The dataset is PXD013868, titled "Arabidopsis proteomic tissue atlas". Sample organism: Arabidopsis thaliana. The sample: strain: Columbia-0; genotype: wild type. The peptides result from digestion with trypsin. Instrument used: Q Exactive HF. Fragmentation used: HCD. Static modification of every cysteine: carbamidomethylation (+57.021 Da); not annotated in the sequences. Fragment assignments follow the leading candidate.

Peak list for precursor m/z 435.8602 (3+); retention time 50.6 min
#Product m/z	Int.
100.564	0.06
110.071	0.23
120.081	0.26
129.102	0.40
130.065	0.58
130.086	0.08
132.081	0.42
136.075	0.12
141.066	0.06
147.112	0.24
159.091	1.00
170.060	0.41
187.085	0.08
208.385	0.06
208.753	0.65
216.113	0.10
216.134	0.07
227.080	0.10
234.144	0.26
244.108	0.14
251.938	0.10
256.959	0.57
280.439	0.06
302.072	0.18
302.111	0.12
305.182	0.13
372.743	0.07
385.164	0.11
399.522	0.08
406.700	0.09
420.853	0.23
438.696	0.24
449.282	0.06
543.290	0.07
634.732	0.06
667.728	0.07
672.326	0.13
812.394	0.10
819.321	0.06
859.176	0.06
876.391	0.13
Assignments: 147.112 y1, 234.144 y2, 305.182 y3, 543.290 y5, 672.326 y6, 876.391 y8, 438.696 y8^2, 244.108 b2, 129.102 y1-H2O, 130.086 y1-NH3, 216.134 y2-H2O, 812.394 y8-CH4SO, 406.700 y8-CH4SO^2, 216.113 a2, 110.071 imm H, 159.091 imm W
First choice: WGWGM[Oxidation]ETHASK
Probability: 99%
Next best: n/a
Modified residues: oxidation on M5
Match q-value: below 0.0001
Observed mass: 1304.559 Da
Order taken from the database: W1-G2, G4-M5, T7-H8